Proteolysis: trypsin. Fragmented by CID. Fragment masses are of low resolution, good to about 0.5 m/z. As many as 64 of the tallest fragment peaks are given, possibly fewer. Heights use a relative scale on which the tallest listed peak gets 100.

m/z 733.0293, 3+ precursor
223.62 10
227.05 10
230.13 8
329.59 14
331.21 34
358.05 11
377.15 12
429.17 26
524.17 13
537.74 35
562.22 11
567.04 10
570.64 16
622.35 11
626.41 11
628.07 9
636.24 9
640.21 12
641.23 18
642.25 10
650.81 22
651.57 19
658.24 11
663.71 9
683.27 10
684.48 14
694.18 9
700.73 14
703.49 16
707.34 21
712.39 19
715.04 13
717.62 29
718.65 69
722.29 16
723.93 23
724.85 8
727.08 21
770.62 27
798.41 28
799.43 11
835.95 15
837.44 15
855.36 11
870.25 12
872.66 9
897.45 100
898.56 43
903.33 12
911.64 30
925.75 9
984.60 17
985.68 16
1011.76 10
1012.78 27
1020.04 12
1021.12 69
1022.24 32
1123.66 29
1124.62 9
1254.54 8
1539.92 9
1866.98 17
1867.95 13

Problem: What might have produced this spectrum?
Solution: (tmt)-FFGGC(cam)VPEMALTPDDRR - high, 99%

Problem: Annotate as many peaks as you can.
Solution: 223.62 [y3++]; 331.21 [y2+]; 377.15 [b1+]; 537.74 [y9++]; 562.22 [b8++]; 628.07 [b9++]; 650.81 [y11++]; 658.24 [y5+]; 663.71 [b10++]; 700.73 [y12++]; 727.08 [precursor-H2O+++]; 770.62 [b12++]; 798.41 [b5+]; 799.43 [b5+ isotope]; 837.44 [y15++]; 855.36 [y7-NH3+]; 897.45 [b6+]; 898.56 [b6+ isotope]; 1123.66 [b8+]; 1124.62 [b8+ isotope]; 1254.54 [b9+]; 1539.92 [b12+]; 1866.98 [b15+]; 1867.95 [b15+ isotope]